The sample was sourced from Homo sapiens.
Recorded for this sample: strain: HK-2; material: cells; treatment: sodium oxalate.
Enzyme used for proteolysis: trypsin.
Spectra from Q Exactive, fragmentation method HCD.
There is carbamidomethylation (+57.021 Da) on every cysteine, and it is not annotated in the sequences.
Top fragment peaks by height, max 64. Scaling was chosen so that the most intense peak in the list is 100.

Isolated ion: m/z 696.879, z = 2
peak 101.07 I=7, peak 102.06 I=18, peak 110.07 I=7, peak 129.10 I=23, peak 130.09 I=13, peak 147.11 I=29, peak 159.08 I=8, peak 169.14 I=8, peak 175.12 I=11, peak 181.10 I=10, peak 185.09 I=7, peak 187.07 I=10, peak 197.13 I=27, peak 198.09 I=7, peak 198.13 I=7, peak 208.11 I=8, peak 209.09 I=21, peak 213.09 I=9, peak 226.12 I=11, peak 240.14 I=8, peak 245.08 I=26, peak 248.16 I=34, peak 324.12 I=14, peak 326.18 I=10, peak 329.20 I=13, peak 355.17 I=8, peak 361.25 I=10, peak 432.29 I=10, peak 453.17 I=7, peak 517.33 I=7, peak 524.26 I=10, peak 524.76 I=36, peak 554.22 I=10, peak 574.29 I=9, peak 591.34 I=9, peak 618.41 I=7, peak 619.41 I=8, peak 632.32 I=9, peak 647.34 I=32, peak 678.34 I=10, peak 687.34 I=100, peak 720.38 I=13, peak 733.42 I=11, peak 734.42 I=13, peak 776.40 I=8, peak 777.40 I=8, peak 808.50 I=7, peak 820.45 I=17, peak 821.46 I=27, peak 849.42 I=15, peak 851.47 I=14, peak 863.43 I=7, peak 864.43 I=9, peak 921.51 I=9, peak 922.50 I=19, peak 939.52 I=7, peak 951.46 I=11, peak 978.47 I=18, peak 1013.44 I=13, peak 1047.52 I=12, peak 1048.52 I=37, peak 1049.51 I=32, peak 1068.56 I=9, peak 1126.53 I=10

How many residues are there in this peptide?
Peptide length = 13 residues.

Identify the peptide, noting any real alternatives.
VPQEMGPHTVAVK [99%]

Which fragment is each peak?
imm. Q = 101.07; imm. E = 102.06; imm. H = 110.07; y1-H2O = 129.10; y1-NH3 = 130.09; y1 = 147.11; a2 = 169.14; b2 = 197.13; b11²⁺ = 574.29; y12²⁺ = 647.34; y7-NH3 = 734.42; y9-H2O = 921.51; y9-NH3 = 922.50; y9 = 939.52; y10 = 1068.56

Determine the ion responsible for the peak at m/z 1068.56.
The peak at m/z 1068.56 is the ion y10, which here means the last 10 residues (EMGPHTVAVK), charge 1+.

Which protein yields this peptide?
Filamin-C (FLNC, Q14315), residues 2279 to 2291.

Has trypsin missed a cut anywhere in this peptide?
There are none.

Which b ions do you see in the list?
b2 and b11.